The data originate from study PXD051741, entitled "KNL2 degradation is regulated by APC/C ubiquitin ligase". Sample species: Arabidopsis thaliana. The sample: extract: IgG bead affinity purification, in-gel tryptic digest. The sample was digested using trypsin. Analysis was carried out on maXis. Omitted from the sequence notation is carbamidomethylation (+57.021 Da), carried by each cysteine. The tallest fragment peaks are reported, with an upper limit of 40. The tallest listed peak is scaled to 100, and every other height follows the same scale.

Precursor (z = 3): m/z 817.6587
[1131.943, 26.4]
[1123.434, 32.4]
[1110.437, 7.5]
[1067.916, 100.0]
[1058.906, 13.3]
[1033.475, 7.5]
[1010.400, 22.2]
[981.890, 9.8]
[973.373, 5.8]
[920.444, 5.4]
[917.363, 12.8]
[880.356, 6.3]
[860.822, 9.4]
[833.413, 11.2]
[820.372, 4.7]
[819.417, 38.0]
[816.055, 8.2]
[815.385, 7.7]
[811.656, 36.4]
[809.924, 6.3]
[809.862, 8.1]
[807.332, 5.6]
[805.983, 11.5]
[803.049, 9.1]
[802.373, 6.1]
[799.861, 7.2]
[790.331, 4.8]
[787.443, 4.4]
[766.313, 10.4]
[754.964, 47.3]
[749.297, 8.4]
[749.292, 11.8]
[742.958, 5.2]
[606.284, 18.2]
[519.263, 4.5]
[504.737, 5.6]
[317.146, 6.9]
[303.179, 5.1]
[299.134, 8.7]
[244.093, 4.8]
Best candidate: STQN(+0.98)GEINDHDETENCTSENR, probability 99%
Chemical formula: C92H143N31O46S
Monoisotopic mass: 2449.9524 Da
Explained intensity: 69%
Bond coverage: 10 of 20
Order not shown by the fragments: S1-T2, N8-E12, T13-E14, T17-R21
Marked peaks: 1067.916 [y18++]; 754.964 [y19+++]; 811.656 [precursor-H2O+++]; 1123.434 [y19-NH3++]; 1131.943 [y19++]; 1010.400 [y17++]; 606.284 [y5]; 1058.906 [y18-H2O++]; 917.363 [y15++]; 749.292 [y6-NH3]; 766.313 [y6]; 981.890 [y16++]; 860.822 [y14++]; 299.134 [b3-H2O]; 1110.437 [y9]; 317.146 [b3]; 880.356 [y7]; 973.373 [y16-NH3++]; 244.093 [internal-QN(+0.98)]